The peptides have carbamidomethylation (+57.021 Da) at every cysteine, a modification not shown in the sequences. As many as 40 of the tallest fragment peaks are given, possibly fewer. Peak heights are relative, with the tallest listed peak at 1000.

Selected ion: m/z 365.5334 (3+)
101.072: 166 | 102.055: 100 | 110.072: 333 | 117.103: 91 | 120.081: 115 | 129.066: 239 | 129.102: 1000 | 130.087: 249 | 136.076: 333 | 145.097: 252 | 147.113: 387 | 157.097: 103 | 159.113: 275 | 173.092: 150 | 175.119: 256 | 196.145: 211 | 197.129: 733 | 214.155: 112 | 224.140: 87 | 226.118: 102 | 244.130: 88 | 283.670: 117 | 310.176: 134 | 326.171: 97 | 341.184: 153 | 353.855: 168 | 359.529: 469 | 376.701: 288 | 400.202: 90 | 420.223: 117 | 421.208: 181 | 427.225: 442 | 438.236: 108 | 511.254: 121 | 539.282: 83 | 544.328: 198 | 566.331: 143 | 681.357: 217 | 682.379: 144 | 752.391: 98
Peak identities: 147.113 y1, 310.176 y2, 438.236 y3, 566.331 y4, 283.670 y4 2+, 681.357 y5, 341.184 y5 2+, 752.391 y6, 376.701 y6 2+, 427.225 y7 2+, 129.102 y1-H2O, 130.087 y1-NH3, 420.223 y3-H2O, 421.208 y3-NH3, 224.140 b2-H2O, 326.171 b3-NH3, 511.254 b5-H2O, 101.072 a1, 214.155 a2, 359.529 p-H2O 3+, 145.097 int(TA-CO), 173.092 int(TA), 244.130 int(DK), 136.076 imm Y
Likeliest peptide: QITADKQYK (high)
PTMs: none
Formula: C48H79N13O16
Calculated monoisotopic mass: 1093.5768 Da
Matched intensity: 63%
Protein match: ADP/ATP translocase 2 (SLC25A5, P05141)
Species: Homo sapiens
Order not shown by the fragments: Q1-I2

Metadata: The sample was obtained from Homo sapiens. The sample: strain: HEK293T; medium: DMEM with 10% fetal calf serum and 2 mM glutamine; method: Q Exactive, HCD, label-free. Digestion was done with trypsin. How were the ions fragmented? By HCD.